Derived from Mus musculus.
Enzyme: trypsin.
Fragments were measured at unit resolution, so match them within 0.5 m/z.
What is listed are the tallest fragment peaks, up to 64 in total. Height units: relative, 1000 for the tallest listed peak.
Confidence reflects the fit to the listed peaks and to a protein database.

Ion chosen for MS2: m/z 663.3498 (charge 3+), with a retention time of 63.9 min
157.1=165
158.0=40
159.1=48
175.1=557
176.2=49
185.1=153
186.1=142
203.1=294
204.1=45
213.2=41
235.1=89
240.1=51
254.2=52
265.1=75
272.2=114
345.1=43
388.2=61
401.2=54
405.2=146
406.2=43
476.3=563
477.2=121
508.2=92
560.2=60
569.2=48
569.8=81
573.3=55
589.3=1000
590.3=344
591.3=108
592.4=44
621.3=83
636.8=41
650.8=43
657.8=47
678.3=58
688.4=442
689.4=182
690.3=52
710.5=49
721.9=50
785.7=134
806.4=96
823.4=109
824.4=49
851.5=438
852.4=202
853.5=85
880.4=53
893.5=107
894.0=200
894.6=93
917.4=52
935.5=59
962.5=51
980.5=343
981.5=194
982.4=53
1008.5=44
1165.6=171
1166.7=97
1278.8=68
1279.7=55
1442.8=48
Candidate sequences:
#1 TTSEKYLGKEYVIATER, probability 0.99
Modified residues: none
Chemical formula: C88H142N22O30
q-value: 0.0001
Species: Mus musculus
Observed mass: 1987.028 Da
Order not shown by the fragments: S3-E4, T15-E16
Assignments: 175.1 (y1 +R), 405.2 (y3 +TE), 476.3 (y4 +A), 589.3 (y5 +I), 688.4 (y6 +V), 851.5 (y7 +Y), 980.5 (y8 +E), 1165.6 (y10 +GK), 1278.8 (y11 +L), 721.9 (y12²⁺ +Y), 785.7 (y13²⁺ +K), 894.0 (y15²⁺ +SE), 203.1 (b2 +TT), 823.4 (b7), 880.4 (b8 +G), 1008.5 (b9 +K), 569.2 (b10²⁺ +E), 650.8 (b11²⁺ +Y), 157.1 (y1-H2O), 388.2 (y3-NH3), 962.5 (y8-H2O), 185.1 (b2-H2O), 272.2 (b3-H2O), 401.2 (b4-H2O), 806.4 (b7-NH3), 406.2 (y3 iso1), 477.2 (y4 iso1), 590.3 (y5 iso1), 689.4 (y6 iso1), 824.4 (b7 iso1), 852.4 (y7 iso1), 981.5 (y8 iso1), 1166.7 (y10 iso1), 1279.7 (y11 iso1)